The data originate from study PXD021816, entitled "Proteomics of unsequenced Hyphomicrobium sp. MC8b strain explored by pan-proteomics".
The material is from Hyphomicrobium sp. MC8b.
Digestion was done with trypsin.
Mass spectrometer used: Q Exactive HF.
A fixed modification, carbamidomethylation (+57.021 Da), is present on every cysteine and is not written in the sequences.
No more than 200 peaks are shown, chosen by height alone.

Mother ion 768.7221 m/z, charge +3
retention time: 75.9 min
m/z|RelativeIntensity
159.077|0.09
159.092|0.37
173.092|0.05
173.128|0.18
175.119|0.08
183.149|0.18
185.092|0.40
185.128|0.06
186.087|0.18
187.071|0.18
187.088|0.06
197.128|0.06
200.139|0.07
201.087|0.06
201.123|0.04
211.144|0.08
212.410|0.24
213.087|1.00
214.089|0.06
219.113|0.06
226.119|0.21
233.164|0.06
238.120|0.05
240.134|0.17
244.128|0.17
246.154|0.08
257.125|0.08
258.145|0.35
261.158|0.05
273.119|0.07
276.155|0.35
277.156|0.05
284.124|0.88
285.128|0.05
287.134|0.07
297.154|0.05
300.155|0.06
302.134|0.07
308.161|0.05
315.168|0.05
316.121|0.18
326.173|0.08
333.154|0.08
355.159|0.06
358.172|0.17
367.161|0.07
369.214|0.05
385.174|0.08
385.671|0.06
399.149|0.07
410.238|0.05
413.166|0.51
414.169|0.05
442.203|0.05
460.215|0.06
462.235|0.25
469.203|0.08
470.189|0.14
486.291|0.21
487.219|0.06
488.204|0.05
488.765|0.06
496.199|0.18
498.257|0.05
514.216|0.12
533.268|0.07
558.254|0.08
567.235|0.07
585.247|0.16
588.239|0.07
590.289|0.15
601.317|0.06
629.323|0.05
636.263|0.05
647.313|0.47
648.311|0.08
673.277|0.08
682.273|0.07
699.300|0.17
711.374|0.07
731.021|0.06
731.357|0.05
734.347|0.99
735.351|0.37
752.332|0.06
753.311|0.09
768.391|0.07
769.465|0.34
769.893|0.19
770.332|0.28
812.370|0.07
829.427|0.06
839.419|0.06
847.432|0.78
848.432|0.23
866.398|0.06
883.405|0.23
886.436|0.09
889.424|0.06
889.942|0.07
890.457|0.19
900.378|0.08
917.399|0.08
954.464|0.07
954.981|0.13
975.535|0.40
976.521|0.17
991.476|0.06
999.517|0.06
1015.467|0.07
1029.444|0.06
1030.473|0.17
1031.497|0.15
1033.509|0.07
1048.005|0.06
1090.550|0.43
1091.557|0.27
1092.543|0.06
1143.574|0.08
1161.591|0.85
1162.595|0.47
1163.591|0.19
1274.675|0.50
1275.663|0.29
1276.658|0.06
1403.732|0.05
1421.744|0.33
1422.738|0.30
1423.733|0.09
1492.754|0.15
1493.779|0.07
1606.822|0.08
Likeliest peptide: IPDAETANAFIADKISGGAWEK
Probability correct: 99%
Not ruled out: none found
Theoretical neutral mass: 2303.1434 Da | Precursor error: +0.5 ppm | Intensity explained: 72% | Bonds covered: 20 of 21 | From protein: Bifunctional protein PutA (SAMN04488557_0955, A0A1I7N0Q7) | Protein positions: 99-120 | Measured neutral mass: 2303.144 Da
Labelled peaks:
159.08: int(DA-CO)
159.09: imm W
173.09: int(TA)
173.13: int(IS-CO)
183.15: a2
185.09: int(PD-CO)
185.13: int(IA)
186.09: int(AN)
187.07: int(DA)
187.09: int(AN)+i
201.09: int(AE)
201.12: int(IS)
211.14: b2
213.09: int(PD)
214.09: int(PD)+i
219.11: int(AF)
233.16: int(FI-CO)
244.13: int(DK)
257.13: int(ANA)
258.15: y2-H2O
261.16: int(FI)
273.12: int(SGGA)
276.16: y2
277.16: y2+i
284.12: int(PDA)
285.13: int(PDA)+i
287.13: y5-NH3^2
300.16: int(IAD)
302.13: int(AET)
308.16: b3-H2O
315.17: int(ADK)
326.17: b3
333.15: int(NAF)
358.17: int(TANA)
413.17: int(PDAE)
414.17: int(PDAE)+i
462.24: y3
514.22: int(PDAET)
533.27: y4
585.25: int(PDAETA)
590.29: y5
629.32: y12-NH3^2
647.31: y6
648.31: y6+i
711.37: y13^2
731.02: y21^3
731.36: y21^3+i
734.35: y7
735.35: y7+i
812.37: b8
829.43: b16^2
839.42: y16^2
847.43: y8
848.43: y8+i
866.40: b9-NH3
883.41: b9
886.44: b18^2
889.94: y17^2
954.46: y18^2
975.54: y9
1030.47: b10
1090.55: y10
1091.56: y10+i
1143.57: b11
1161.59: y11
1162.60: y11+i
1163.59: y11+2i
1274.68: y12
1403.73: y13-H2O
1421.74: y13
1422.74: y13+i
1423.73: y13+2i
1492.75: y14
1606.82: y15